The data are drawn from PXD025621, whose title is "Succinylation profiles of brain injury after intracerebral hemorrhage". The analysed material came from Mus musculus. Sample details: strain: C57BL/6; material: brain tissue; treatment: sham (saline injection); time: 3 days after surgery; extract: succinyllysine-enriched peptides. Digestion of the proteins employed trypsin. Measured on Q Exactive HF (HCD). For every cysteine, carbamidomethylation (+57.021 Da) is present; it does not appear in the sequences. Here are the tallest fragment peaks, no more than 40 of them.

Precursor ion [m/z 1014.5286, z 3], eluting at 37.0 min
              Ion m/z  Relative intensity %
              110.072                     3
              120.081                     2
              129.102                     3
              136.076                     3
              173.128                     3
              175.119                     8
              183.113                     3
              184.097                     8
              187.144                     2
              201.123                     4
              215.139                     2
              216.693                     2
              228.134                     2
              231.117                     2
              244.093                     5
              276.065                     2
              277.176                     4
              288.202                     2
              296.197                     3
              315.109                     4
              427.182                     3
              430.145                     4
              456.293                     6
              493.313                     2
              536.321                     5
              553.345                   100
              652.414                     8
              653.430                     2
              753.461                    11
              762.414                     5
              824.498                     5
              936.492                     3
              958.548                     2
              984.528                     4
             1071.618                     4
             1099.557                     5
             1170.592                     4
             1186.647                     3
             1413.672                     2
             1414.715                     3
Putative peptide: VTLEYRPVIDK[+100.0160]TLNEADCATVPPAIR
Match probability: 0.99
Other contenders: nothing close
Monoisotopic mass: 3040.5539 Da
Mass error: +3.3 ppm
Intensity explained: 82%
Backbone bonds with an ion: 15 of 25
Protein: Succinate dehydrogenase [ubiquinone] flavoprotein subunit, mitochondrial (Sdha, Q8K2B3)
Position in protein: 637-662
Neutral mass: 3040.564 Da
Annotation: y5 553.345, y7 753.461, y1 175.119, y6 652.414, y4 456.293, b6 762.414, y8 824.498, y10 1099.557, int(NE) 244.093, y11 1170.592, y9 984.528, b9 1071.618, b2 201.123, y5++ 277.176, a2 173.128, b3-H2O 296.197, b10 1186.647, imm Y 136.076, b2-H2O 183.113, b15++ 936.492, int(DC) 276.065, y2 288.202, int(LN) 228.134, y13 1413.672, int(TL) 215.139, int(TL-CO) 187.144